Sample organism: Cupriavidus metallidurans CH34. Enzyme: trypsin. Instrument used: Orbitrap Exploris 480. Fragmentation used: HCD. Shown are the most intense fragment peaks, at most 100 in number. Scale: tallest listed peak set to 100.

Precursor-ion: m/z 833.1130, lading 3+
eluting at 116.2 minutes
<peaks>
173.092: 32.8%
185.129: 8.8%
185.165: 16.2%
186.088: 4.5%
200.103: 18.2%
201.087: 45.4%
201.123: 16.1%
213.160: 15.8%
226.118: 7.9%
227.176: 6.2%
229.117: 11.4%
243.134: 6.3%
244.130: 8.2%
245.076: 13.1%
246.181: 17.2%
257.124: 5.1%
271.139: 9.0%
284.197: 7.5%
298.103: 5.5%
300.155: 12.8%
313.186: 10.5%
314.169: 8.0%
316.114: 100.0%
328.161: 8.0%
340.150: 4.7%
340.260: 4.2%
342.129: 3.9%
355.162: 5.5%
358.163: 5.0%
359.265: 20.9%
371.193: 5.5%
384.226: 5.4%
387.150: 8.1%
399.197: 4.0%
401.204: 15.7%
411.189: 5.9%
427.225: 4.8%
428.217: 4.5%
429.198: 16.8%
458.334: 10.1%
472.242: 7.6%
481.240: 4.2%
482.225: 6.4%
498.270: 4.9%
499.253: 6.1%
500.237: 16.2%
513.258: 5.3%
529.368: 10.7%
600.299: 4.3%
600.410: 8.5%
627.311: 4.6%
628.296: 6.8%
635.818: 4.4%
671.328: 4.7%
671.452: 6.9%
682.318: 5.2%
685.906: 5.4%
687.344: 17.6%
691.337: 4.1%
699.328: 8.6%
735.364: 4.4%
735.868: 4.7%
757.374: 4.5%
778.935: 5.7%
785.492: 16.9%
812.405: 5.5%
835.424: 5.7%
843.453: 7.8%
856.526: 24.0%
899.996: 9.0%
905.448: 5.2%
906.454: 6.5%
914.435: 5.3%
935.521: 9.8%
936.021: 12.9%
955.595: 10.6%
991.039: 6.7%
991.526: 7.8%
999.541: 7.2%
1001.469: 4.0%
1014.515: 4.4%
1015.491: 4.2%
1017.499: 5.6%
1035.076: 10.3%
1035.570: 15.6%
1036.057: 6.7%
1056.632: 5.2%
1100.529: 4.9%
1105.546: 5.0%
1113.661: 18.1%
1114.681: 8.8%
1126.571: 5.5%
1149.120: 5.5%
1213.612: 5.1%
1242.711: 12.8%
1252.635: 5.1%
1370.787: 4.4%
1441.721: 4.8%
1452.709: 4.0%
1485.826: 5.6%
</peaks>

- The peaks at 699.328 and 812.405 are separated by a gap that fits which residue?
  Delta = 113.077; match: leucine or isoleucine (L/I) (residue mass 113.084).

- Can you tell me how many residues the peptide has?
  25 residues long.

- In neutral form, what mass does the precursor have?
  2496.317 Da, calculated as (m/z − 1.00728) × 3.

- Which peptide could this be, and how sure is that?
  AEDLAQALEADKEGTVANAAAVLVK (prob. 99%)

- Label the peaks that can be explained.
  173.09,a2
185.13,int. LA
185.17,int. VL-CO
186.09,int. AN
200.10,int. AQ
201.09,b2
201.12,int. TV
213.16,int. VL
229.12,int. DL
243.13,int. LE
244.13,int. DK
245.08,int. ED
246.18,y2
257.12,int. ANA
271.14,int. AQA
284.20,int. AVL
298.10,b3-H2O
300.16,int. DLA
313.19,int. LAQ
314.17,int. ALE
316.11,b3
328.16,int. ANAA
340.15,int. EDL-H2O
358.16,int. EDL
359.27,y3
384.23,int. LAQA
401.20,a4
411.19,b4-H2O
429.20,b4
458.33,y4
472.24,a5
482.23,b5-H2O
500.24,b5
529.37,y5
600.30,a6
600.41,y6
628.30,b6
671.45,y7
685.91,y14 2+
699.33,b7
778.94,y16 2+
785.49,y8
812.41,b8
843.45,y17 2+
856.53,y9
900.00,y18 2+
935.52,y19 2+
936.02,y19 2+ M+1
955.60,y10
991.04,y20-NH3 2+
999.54,y20 2+
1035.08,y21 2+
1035.57,y21 2+ M+1
1056.63,y11
1113.66,y12
1126.57,b23 2+
1149.12,y23 2+
1242.71,y13
1370.79,y14
1485.83,y15
Probably mixed in: ILLIIVSPEGDVQNR, 2+, precursor 833.48. Ions: b2 227.18, b3 340.26, y8 914.44, y9 1001.47, y10 1100.53, y11 1213.61